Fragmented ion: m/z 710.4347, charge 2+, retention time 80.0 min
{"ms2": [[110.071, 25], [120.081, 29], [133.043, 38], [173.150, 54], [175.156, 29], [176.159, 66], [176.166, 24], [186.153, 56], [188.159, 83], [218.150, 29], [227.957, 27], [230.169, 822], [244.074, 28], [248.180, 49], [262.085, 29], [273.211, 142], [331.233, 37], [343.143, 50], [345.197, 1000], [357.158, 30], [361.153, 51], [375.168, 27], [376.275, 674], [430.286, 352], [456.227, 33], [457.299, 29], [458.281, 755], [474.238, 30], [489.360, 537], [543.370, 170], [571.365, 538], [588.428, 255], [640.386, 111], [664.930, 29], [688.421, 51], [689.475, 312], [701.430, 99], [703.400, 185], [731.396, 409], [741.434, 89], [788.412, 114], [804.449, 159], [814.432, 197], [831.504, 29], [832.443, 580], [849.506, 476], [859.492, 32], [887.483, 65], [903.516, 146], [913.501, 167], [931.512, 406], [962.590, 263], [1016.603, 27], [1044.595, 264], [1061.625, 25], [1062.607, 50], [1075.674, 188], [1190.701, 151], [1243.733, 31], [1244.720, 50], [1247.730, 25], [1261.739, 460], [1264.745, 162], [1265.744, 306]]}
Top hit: [TMT6plex]-DLLC[Carbamidomethyl]TVLK[TMT6plex], 99%
Modified residues: a TMT 6/10/11-plex tag on the N-terminus, carbamidomethylation on C4 and a TMT 6/10/11-plex tag on K8 | Elemental formula: C58[13C]8H116N12[15N]2O17S | Calculated mass: 1418.8573 Da | Error: -1.7 ppm | Bonds covered: 7 of 7 | Protein: Eukaryotic translation initiation factor 5A (eEF5, Q9GU68) | Protein's organism: Drosophila melanogaster
Labelled peaks:
imm C(cam) 133.043
tag ion 230.169
internal C[Carbamidomethyl]T-18 244.074
internal C[Carbamidomethyl]T 262.085
internal C[Carbamidomethyl]TV-18 343.143
b1 345.197
internal LC[Carbamidomethyl]T-18 357.158
internal C[Carbamidomethyl]TV 361.153
internal LC[Carbamidomethyl]T 375.168
y1 376.275
a2 430.286
b2 458.281
internal LC[Carbamidomethyl]TV 474.238
y2 489.360
a3 543.370
b3 571.365
y3 588.428
y4 689.475
precursor-18^2 701.430
a4 703.400
b4 731.396
a5 804.449
b5-18 814.432
b5 832.443
y5 849.506
a6 903.516
b6-18 913.501
b6 931.512
y6 962.590
a7 1016.603
b7 1044.595
y7 1075.674

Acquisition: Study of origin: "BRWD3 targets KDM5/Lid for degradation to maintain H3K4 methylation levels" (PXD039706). The sample was taken from Drosophila melanogaster. Sample conditions: material: embryos; time: 18-24 h after egg laying; extract: anti-HA immunoprecipitation; mixed conditions: BRWD3-HA IP and Oregon-R control IP, 3 replicates each. Peptides were generated by digestion with trypsin. Which instrument and fragmentation? Orbitrap Fusion and HCD.